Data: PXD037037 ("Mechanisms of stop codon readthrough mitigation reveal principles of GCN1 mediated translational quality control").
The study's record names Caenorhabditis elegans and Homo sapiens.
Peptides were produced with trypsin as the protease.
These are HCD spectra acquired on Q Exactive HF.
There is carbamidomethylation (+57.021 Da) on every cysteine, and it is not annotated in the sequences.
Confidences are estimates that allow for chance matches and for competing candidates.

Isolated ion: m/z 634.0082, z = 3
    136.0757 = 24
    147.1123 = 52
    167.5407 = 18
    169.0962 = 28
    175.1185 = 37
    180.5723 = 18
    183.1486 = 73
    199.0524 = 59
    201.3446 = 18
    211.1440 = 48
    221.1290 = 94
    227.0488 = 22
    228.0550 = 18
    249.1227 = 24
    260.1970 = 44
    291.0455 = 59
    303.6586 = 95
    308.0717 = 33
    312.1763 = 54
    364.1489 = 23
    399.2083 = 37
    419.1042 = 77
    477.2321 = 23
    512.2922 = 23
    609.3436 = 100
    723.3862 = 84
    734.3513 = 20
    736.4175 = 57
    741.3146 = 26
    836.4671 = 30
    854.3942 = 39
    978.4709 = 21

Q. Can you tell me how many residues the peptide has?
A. Peptide length = 16 residues.

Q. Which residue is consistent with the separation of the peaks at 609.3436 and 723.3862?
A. Between the peaks lies a gap of 114.0426, matching asparagine (N), for which the residue mass is 114.0429.

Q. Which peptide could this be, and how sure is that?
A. LPAFYFDPLINPISHR (prob. 99%)

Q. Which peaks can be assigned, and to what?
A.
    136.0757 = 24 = immonium Y
    147.1123 = 52 = ?
    167.5407 = 18 = ?
    169.0962 = 28 = ?
    175.1185 = 37 = y1
    180.5723 = 18 = ?
    183.1486 = 73 = a2
    199.0524 = 59 = ?
    201.3446 = 18 = ?
    211.1440 = 48 = b2
    221.1290 = 94 = ?
    227.0488 = 22 = ?
    228.0550 = 18 = ?
    249.1227 = 24 = ?
    260.1970 = 44 = ?
    291.0455 = 59 = ?
    303.6586 = 95 = ?
    308.0717 = 33 = ?
    312.1763 = 54 = y2
    364.1489 = 23 = ?
    399.2083 = 37 = y3
    419.1042 = 77 = ?
    477.2321 = 23 = ?
    512.2922 = 23 = y4
    609.3436 = 100 = y5
    723.3862 = 84 = y6
    734.3513 = 20 = ?
    736.4175 = 57 = ?
    741.3146 = 26 = ?
    836.4671 = 30 = y7
    854.3942 = 39 = ?
    978.4709 = 21 = ?

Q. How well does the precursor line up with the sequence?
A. m/z (calc) = 634.0087; error = -0.8 ppm.

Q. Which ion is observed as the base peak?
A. The signal at m/z 609.3436 corresponds to y5, namely the last 5 residues (PISHR), charge 1+.